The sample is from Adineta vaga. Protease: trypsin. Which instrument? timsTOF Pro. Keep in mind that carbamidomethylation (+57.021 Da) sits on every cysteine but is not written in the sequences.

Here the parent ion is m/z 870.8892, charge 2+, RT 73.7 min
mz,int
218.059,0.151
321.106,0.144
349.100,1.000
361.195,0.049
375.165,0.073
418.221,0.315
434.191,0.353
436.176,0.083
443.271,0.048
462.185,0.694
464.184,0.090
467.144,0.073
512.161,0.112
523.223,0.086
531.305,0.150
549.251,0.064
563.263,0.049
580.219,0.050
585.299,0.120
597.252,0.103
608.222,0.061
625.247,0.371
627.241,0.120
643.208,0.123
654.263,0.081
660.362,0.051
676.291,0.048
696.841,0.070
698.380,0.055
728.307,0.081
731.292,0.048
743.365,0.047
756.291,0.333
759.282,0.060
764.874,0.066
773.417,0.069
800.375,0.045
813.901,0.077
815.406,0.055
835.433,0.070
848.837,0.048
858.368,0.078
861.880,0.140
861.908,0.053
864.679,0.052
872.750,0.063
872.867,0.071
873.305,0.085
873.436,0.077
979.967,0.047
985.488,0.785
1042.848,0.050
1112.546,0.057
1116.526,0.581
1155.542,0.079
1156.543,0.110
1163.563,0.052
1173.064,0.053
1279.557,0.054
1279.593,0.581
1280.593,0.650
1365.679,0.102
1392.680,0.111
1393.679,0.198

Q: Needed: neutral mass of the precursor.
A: 1739.764 Da, from (m/z − 1.00728) × 2.

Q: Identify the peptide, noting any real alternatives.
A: CGMIYMDPNQLGWR
Posterior probability: 98%

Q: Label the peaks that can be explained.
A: b2 = 218.059; a3 = 321.106; b3 = 349.100; y2 = 361.195; y3 = 418.221; a4 = 434.191; b4 = 462.185; int. IYMD = 523.223; y4 = 531.305; a5 = 597.252; b5 = 625.247; y11^2 = 696.841; b6 = 756.291; p-18^2 = 861.880; y8 = 985.488; y9 = 1116.526; y10 = 1279.593; y10 13C = 1280.593; y11 = 1392.680

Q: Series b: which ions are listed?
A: b2, b3, b4, b5 and b6.

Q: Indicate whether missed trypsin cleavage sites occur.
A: Missed cleavages: none.

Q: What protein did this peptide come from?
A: Dynein axonemal heavy chain 7 (XAT740_LOCUS21784, A0A814TYZ7, Adineta ricciae), residues 1800 to 1813; number of other genes with the same peptide: 11.